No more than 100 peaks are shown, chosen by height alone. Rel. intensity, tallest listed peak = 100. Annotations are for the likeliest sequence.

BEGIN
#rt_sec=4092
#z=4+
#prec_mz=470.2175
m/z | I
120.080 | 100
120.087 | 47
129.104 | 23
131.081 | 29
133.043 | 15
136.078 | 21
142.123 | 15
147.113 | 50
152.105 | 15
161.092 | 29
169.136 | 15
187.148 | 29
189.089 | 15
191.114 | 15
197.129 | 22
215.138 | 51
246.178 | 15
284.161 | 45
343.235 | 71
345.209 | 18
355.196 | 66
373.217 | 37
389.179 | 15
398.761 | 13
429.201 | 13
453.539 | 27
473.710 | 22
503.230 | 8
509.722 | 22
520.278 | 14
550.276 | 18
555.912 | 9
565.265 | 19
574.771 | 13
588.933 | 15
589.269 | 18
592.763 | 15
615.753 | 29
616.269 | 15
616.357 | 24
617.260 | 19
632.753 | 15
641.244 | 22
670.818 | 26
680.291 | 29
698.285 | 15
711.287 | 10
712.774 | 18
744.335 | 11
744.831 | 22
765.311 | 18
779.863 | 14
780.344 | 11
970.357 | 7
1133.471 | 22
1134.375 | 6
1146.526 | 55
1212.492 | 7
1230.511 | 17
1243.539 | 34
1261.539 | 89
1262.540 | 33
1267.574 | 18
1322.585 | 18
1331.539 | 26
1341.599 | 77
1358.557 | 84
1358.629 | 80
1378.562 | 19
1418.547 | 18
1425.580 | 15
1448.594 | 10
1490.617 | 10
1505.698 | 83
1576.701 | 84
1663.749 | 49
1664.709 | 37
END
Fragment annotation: 147.113 y1 +K, 246.178 y2 +V, 343.235 y3 +P, 616.357 y5 +C[Carbamidomethyl]L, 473.710 y7++ +YE[Cation:Ca], 1146.526 y9 +SL, 1261.539 y10 +D, 1505.698 y12 +FP, 1576.701 y13 +A, 1663.749 y14 +S, 215.138 b2 +LT, 520.278 b5 +SAF, 129.104 y1-H2O, 1243.539 y10-H2O, 1341.599 y11-NH3, 744.335 y12-H2O++, 744.831 y12-NH3++, 779.863 y13-H2O++, 780.344 y13-NH3++, 197.129 b2-H2O, 284.161 b3-H2O, 355.196 b4-H2O, 161.092 internal TS-CO, 189.089 internal TS, 120.080 Imm-F, 133.043 Imm-C(cam), 136.078 Imm-Y, 1262.540 y10 M+1
Top hit: LTSAFPDSLYEC[Carbamidomethyl]LPVK and a calcium ion in place of two protons (+37.947 Da), position not fixed by the fragments (confidence 90%)
Protein: AKAP3 isoform 1 (AKAP3, A0A6D2XEQ1) | Location: 711-726 | Measured neutral mass: 1876.841 Da

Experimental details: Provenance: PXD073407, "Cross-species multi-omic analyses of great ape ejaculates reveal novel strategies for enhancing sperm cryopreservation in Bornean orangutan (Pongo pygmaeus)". Species in the dataset: Pan troglodytes and Pongo pygmaeus. Enzymatic digestion was performed using trypsin. Which instrument? Orbitrap Fusion.